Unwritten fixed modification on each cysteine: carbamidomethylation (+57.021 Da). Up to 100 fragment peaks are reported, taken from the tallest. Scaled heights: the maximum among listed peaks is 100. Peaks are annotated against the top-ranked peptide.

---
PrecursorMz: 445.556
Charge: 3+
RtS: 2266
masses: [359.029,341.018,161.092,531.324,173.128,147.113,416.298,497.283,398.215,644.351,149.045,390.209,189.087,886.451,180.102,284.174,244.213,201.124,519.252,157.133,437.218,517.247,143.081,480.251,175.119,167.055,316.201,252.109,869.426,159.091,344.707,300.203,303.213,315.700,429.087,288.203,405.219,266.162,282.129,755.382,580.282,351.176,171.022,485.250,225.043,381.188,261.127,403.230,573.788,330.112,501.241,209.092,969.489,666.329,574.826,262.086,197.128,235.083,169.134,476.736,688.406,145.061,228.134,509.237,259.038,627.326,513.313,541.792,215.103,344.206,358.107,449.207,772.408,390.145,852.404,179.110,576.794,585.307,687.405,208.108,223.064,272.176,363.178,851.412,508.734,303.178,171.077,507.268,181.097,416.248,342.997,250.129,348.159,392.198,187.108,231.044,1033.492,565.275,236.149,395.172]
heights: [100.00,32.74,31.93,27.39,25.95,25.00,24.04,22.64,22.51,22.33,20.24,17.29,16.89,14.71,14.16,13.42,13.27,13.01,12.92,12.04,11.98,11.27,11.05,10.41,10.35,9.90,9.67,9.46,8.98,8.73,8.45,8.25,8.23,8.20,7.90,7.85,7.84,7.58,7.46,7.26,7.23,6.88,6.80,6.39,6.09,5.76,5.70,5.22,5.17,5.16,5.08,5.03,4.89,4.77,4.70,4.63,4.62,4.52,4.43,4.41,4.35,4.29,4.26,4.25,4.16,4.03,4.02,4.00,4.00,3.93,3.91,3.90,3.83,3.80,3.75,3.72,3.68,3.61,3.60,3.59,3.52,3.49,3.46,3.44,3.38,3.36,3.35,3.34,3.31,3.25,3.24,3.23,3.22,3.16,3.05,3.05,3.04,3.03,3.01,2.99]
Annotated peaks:
147.113	y1
284.174	y2
398.215	y3
497.283	y4
644.351	y5
772.408	y6
886.451	y7
1033.492	y8
517.247	y8++
573.788	y9++
189.087	b2
449.207	b4
266.162	y2-H2O
381.188	y3-NH3
480.251	y4-NH3
627.326	y5-NH3
755.382	y6-NH3
869.426	y7-NH3
969.489	y8-CH4SO
485.250	y8-CH4SO++
508.734	y8-NH3++
541.792	y9-CH4SO++
565.275	y9-NH3++
171.077	b2-H2O
161.092	a2
348.159	internal SLM(+15.99)
351.176	internal VNH
390.145	internal M(+15.99)NQ
509.237	y8-NH3++ M+1
First choice: TSLM(+15.99)NQFVNHK
Match probability: 99%
Modifications: oxidation on M4 | Chemical formula: C57H91N17O18S | Calculated mass: 1333.6449 Da | Cleavages seen: 9 of 10 | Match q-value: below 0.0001 | Precursor neutral mass: 1333.646 Da

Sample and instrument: Taxonomy: Entamoeba histolytica HM-1:IMSS. Recorded for this sample: strain: HM-1:IMSS; material: trophozoites; genotype: HA-EhRacM overexpression; treatment: DSP crosslinking; medium: BIS medium; extract: anti-HA co-immunoprecipitation eluate. Protease: trypsin. Recorded on Orbitrap Fusion Lumos.